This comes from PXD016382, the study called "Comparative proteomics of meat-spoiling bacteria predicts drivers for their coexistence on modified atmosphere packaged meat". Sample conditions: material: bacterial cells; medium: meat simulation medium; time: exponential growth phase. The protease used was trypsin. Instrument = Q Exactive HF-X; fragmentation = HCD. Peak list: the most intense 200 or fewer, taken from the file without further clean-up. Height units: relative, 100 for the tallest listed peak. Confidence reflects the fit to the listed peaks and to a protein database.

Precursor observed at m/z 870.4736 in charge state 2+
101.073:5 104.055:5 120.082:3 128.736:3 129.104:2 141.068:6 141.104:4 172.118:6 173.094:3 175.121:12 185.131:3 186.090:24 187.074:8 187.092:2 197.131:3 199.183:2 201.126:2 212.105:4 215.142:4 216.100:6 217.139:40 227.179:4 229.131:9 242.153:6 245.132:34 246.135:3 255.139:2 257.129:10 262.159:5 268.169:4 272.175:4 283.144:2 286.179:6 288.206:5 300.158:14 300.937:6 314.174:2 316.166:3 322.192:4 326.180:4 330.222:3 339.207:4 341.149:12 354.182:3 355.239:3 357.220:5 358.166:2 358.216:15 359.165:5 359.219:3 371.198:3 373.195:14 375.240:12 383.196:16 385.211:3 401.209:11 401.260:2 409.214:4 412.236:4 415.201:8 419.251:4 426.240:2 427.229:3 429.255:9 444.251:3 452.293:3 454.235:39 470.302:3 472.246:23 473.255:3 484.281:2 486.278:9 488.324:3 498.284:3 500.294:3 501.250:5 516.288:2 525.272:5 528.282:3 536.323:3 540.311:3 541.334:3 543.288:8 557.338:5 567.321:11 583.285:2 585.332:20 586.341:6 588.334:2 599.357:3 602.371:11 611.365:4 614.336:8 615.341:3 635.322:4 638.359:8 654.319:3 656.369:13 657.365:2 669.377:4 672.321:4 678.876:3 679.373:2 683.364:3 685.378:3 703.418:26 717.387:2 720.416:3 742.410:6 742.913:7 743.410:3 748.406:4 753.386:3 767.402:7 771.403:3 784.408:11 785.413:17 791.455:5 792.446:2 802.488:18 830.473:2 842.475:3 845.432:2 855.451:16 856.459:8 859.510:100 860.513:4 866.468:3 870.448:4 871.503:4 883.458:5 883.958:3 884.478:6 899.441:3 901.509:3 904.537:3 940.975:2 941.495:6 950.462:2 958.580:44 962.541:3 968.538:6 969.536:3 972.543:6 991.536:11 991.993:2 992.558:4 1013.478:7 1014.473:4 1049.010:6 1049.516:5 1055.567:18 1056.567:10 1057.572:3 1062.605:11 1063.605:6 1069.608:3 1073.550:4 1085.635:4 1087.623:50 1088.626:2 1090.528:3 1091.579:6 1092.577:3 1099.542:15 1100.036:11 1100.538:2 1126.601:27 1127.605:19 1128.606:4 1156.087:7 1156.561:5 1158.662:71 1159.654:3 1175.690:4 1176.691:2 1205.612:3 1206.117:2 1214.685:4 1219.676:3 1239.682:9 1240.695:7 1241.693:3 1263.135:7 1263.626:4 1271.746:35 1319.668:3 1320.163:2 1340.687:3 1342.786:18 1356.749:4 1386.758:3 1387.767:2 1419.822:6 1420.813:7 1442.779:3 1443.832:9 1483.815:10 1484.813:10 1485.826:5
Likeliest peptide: GGAAPFIASLATM[+15.9949]TIFR (confidence 90%)
Mods: oxidation on M13; Theoretical neutral mass: 1738.9076 Da; Explained intensity: 22%; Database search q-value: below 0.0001
Annotated peaks: 104.055 = imm. M | 120.082 = imm. F | 175.121 = y1 | 186.090 = b3 | 187.092 = b3 isotope | 229.131 = a4 | 257.129 = b4 | 322.192 = y2 | 354.182 = b5 | 473.255 = a6 | 501.250 = b6 | 528.282 = y9++ | 536.323 = y4 | 586.341 = a7 | 614.336 = b7 | 615.341 = b7 isotope | 683.364 = y5 | 685.378 = b8 | 720.416 = y6-CH4SO | 742.410 = y13++ | 742.913 = y13++ isotope | 743.410 = y13++ 2nd isotope | 784.408 = y6 | 791.455 = y7-CH4SO | 855.451 = y7 | 856.459 = y7 isotope | 904.537 = y8-CH4SO | 968.538 = y8 | 969.536 = y8 isotope | 1055.567 = y9 | 1056.567 = y9 isotope | 1057.572 = y9 2nd isotope | 1062.605 = y10-CH4SO | 1063.605 = y10-CH4SO isotope | 1126.601 = y10 | 1127.605 = y10 isotope | 1128.606 = y10 2nd isotope | 1175.690 = y11-CH4SO | 1176.691 = y11-CH4SO isotope | 1239.682 = y11 | 1240.695 = y11 isotope | 1241.693 = y11 2nd isotope | 1386.758 = y12 | 1387.767 = y12 isotope | 1419.822 = y13-CH4SO | 1483.815 = y13 | 1484.813 = y13 isotope | 1485.826 = y13 2nd isotope
Probable co-eluting peptide: MIQLILSDLDETLLNDDGSIHQK (3+, m/z 871.13): 245.132 = b2 | 373.195 = b3 | 412.236 = y3 | 486.278 = b4 | 669.377 = y6 | 1013.478 = y9 | 1340.687 = y12